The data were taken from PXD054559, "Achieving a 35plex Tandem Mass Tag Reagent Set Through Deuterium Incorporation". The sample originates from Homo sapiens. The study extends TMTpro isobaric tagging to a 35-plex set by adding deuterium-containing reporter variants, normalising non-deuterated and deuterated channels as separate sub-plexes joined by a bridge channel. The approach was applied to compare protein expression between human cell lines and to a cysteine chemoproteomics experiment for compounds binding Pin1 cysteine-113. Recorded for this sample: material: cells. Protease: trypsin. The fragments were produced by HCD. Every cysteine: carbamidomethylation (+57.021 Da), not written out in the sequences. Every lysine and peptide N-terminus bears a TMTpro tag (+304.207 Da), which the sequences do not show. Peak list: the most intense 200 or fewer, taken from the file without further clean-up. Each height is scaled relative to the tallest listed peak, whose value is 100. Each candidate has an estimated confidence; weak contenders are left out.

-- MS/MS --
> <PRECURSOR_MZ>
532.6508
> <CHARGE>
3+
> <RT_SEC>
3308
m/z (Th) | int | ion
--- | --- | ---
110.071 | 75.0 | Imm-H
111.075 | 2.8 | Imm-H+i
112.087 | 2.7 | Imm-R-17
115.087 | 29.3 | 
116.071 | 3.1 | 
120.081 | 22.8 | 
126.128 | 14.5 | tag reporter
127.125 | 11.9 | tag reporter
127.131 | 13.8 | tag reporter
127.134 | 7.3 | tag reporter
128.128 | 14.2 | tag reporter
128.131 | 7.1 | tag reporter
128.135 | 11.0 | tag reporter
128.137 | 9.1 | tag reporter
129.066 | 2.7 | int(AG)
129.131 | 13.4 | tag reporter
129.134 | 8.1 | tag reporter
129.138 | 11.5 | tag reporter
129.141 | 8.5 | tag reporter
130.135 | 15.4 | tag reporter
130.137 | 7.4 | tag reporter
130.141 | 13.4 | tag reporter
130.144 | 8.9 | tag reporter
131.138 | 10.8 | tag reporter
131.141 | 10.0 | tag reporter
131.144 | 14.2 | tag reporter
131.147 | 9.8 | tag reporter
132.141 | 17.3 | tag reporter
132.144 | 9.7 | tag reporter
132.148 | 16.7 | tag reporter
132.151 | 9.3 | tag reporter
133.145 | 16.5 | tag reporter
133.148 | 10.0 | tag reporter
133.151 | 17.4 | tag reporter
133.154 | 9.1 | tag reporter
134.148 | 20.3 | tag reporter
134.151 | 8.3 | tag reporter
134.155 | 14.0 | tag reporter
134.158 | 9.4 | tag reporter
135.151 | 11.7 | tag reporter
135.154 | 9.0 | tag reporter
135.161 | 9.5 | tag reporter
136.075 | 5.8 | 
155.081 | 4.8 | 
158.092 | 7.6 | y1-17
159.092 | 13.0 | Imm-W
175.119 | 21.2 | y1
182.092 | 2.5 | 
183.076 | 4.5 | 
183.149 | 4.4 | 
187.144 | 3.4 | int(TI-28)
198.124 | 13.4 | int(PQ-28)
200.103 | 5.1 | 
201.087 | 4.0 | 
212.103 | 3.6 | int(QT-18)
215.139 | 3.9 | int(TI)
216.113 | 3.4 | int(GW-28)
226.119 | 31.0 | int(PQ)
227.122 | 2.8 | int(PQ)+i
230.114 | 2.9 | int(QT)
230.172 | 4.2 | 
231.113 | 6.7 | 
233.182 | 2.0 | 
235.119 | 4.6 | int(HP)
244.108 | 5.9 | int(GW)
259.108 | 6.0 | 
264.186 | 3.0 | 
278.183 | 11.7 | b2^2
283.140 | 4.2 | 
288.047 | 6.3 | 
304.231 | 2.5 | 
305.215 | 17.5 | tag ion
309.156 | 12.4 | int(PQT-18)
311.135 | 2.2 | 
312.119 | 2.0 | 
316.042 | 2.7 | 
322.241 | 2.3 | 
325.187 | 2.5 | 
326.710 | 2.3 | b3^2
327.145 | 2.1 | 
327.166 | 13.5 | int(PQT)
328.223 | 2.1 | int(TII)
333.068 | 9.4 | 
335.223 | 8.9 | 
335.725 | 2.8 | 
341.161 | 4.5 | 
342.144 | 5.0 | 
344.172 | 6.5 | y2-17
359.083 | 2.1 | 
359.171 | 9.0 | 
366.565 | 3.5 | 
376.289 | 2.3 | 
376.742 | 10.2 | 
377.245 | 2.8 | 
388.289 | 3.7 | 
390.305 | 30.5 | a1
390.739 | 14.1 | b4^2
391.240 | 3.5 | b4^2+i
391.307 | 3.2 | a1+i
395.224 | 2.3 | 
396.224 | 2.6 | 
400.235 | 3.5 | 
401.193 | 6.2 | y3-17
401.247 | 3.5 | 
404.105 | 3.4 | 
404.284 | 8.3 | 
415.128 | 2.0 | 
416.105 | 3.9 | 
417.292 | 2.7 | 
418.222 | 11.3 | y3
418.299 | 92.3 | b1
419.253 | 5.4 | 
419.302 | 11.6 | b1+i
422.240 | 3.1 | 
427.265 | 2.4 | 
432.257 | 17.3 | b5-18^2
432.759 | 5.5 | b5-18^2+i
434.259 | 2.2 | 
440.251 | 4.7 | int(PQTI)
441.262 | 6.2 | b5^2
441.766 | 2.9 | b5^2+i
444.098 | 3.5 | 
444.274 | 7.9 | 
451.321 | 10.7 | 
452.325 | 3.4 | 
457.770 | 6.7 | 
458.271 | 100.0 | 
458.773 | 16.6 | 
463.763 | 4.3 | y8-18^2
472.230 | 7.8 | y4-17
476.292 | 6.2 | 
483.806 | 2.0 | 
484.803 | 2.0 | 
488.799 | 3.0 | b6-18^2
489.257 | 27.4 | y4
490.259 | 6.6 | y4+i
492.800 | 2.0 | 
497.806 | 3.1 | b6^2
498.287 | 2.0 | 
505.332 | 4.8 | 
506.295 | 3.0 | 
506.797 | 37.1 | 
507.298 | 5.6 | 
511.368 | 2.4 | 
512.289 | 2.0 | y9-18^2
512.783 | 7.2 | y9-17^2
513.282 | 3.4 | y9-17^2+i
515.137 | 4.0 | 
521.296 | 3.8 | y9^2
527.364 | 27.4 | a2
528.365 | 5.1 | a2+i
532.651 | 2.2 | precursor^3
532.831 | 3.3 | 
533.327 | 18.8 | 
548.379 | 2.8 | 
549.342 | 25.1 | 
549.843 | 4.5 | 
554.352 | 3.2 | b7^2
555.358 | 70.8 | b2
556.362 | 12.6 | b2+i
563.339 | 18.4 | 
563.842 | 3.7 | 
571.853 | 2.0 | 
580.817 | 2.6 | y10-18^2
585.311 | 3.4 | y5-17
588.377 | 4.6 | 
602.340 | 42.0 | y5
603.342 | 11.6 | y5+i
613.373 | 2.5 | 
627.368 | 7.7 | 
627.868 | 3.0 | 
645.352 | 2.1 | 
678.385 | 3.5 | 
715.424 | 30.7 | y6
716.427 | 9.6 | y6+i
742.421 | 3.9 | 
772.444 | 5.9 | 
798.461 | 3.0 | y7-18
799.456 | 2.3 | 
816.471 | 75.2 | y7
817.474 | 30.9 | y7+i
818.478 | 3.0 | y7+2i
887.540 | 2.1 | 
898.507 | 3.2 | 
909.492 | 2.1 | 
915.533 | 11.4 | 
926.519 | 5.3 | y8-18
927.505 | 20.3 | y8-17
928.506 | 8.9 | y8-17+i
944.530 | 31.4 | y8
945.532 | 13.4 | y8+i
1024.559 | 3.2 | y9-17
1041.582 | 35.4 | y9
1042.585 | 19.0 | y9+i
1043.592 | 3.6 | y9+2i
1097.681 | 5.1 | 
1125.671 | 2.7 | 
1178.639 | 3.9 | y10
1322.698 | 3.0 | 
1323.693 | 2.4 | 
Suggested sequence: IHPQTIIAGWR, probability 99%
Modifications: only the fixed ones
Monoisotopic mass: 1594.9268 Da
Precursor error: +2.3 ppm
Share of listed intensity explained: 70%
Bonds covered: 9 of 10
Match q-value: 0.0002